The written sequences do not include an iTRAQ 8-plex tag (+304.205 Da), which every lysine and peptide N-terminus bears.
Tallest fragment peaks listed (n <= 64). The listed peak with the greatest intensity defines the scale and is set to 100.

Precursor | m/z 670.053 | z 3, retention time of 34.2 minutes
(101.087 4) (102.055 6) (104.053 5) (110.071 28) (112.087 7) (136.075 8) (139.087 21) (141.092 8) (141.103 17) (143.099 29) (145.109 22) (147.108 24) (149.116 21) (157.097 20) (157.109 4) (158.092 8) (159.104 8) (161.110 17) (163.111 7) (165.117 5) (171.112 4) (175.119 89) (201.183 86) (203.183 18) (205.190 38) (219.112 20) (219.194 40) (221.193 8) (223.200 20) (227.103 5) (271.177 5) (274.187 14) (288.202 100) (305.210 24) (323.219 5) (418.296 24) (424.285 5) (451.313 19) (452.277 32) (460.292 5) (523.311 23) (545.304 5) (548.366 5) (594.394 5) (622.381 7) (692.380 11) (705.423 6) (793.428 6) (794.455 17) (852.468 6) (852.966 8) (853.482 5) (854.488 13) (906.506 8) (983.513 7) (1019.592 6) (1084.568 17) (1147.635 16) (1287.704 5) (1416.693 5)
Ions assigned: y1 +R 175.119 | y2 +L 288.202 | y4 +QE 545.304 | b1 +F 452.277 | b2 +A 523.311 | b3 +V 622.381 | b5 +TA 794.455 | y1-H2O 157.109 | y1-NH3 158.092 | y2-NH3 271.177 | y7-H2O 853.482 | y7-NH3 854.488 | y8-NH3 983.513 | y9-NH3 1084.568 | b4-H2O 705.423 | b13-NH3++ 852.468 | a1 424.285 | a3 594.394 | imm. E 102.055 | imm. R-NH3 112.087 | cleaved tag 305.210 | b13-NH3++ M+1 852.966
Best match: FAVTALTEGLRQELR (0.90)
PTMs: only the fixed ones | Elemental formula: C82[13C]7H150N25[15N]O26 | Calculated monoisotopic mass: 2007.1420 Da | Cleavages seen: 7 of 14 | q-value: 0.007 | Measured neutral mass: 2007.137 Da

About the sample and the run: The sample material stems from Acanthochromis polyacanthus. Whole brain proteins from AllPrep flow-through, acetone precipitated, urea lysis, trypsin digestion, Sep-Pak desalting, iTRAQ 8-plex labelling of pooled samples, SCX fractionation into 15 fractions, nanoLC-MS/MS on Q Exactive HF, positive mode, top-10 HCD, three technical replicates. Recorded for this sample: material: whole brain; time: juvenile, 5 weeks old; extract: protein, tryptic peptides, SCX fractionated; mixed channels: control and elevated CO2 (short-term, long-term, inter-generational) for sensitive and tolerant parental phenotypes. Digestion was done with trypsin. The instrument used was Q Exactive HF.